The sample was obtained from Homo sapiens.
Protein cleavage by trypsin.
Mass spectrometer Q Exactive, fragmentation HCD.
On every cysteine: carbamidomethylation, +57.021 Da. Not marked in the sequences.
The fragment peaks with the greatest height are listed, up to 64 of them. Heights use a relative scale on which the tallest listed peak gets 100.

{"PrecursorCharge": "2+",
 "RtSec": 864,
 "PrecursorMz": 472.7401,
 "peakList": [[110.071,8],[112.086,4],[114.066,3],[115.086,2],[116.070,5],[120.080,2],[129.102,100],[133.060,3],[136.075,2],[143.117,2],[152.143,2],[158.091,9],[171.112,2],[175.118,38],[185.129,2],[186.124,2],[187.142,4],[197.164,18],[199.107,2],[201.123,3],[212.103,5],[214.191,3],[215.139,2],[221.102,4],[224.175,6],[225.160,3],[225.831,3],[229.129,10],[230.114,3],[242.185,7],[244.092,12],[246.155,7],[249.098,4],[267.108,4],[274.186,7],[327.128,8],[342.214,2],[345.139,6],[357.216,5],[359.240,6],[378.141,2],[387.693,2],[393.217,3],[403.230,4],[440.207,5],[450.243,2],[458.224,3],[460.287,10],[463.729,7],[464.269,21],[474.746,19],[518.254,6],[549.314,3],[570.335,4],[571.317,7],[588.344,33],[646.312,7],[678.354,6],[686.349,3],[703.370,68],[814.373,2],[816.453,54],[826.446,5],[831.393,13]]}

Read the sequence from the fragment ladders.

The 2+ precursor ion, m/z 472.7401, has neutral mass 943.466 Da.

y ladder from the C-terminus, baseline water + proton = 19.018:
y1 175.118: +156.100 = R
y2 274.186: +99.068 = V
y3 403.230: +129.044 = E
y4 518.254: +115.024 = a mass that would fit D
y5 646.312: +128.058 = Q
y7 831.393: +185.081 = maybe A + N, or G + Q; order not shown
Last y -> MH+ (whole peptide): 113.08 = L/I

From these steps alone: L(185.081 Da)Q(115.024 Da)EVR. L stands for leucine or isoleucine, which have the same mass.

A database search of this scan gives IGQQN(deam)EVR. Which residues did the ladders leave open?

185.081 = GQ (calculated 185.080)
115.024 = N(deam) (calculated 115.027)
Its calculated mass is 943.472 Da, and the precursor gives 943.466.

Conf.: 99%
Fragment ions: 112.086 imm R-NH3; 143.117 a2; 158.091 y1-NH3; 171.112 b2; 175.118 y1; 274.186 y2; 387.693 y6++; 403.230 y3; 518.254 y4; 646.312 y5; 814.373 y7-NH3; 831.393 y7